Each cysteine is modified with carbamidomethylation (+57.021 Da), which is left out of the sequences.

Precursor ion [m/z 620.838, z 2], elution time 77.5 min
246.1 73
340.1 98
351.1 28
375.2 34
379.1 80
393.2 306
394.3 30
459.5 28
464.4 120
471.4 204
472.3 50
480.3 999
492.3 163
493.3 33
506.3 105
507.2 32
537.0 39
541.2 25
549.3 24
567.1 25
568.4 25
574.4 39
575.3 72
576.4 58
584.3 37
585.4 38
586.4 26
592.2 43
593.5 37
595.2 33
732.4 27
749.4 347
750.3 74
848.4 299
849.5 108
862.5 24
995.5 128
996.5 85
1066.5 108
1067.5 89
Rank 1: [Gln->pyro-Glu]-QGLPLENIFAR (confidence 99%)
Mods: cyclisation to pyroglutamate on the N-terminus | Molecular formula: C57H89N15O16 | Calculated mass: 1239.6612 Da | Bonds covered: 8 of 10 | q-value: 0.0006 | Source protein: Retrotransposon hot spot (RHS) protein (TCDM_13059, V5AP89) | Protein's organism: Trypanosoma cruzi | Neutral mass: 1239.661 Da | Stretches of unproven order: Q1-G2, E6-N7
Interpreted peaks: y8++ = 480.3, y6 = 749.4, y3 = 393.2, b8 = 848.4, y8-H2O++ = 471.4, b5 = 492.3, b9 = 995.5, b10 = 1066.5, b8 isotope = 849.5, y4 = 506.3, b10 isotope = 1067.5, b9 isotope = 996.5, b4 = 379.1, y6 isotope = 750.3, y2 = 246.1, y9++ = 537.0, b5 isotope = 493.3, y4 isotope = 507.2, y3 isotope = 394.3, a4 = 351.1, y6-NH3 = 732.4, y7 = 862.5

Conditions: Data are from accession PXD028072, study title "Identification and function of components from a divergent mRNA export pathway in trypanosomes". This one is from Trypanosoma cruzi Dm28c. Recorded for this sample: strain: Dm28c; treatment: pull-down bait TcSub2. Proteins were cut into peptides with trypsin. Tandem mass spectra were obtained on LTQ Orbitrap XL ETD. Fragments were measured at unit resolution, so match them within 0.5 m/z.